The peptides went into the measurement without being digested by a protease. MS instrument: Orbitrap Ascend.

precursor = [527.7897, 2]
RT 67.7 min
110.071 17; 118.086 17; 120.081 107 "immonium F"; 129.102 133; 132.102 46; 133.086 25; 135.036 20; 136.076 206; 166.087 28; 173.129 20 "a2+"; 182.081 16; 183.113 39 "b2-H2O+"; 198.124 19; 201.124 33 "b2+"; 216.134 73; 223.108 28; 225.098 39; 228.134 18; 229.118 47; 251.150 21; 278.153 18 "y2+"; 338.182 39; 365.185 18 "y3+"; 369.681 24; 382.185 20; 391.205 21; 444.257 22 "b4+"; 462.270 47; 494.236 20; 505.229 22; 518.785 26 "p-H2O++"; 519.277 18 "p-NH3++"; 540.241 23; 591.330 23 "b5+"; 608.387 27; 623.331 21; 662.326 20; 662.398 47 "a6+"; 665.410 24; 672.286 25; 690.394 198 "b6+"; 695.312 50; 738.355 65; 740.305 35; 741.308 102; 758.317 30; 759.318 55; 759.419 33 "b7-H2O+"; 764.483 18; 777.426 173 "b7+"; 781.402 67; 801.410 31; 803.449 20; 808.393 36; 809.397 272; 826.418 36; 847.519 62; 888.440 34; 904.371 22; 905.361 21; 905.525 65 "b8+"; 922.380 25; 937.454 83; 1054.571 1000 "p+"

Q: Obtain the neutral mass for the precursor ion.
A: 1053.565 Da; that is (m/z − 1.00728) times 2.

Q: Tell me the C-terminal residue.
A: Methionine, written M.

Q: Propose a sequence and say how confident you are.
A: SIRSFVSKM (firm)

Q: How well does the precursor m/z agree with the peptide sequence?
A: Expected m/z 527.7893; deviation +0.7 ppm.

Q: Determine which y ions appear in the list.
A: y2 and y3.

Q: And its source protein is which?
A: Trafficking protein particle complex subunit 1 (TRAPPC1, Q9Y5R8), residues 44 to 52.

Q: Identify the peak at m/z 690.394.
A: The m/z 690.394 peak is b6+, meaning the first 6 residues (SIRSFV), charge 1+.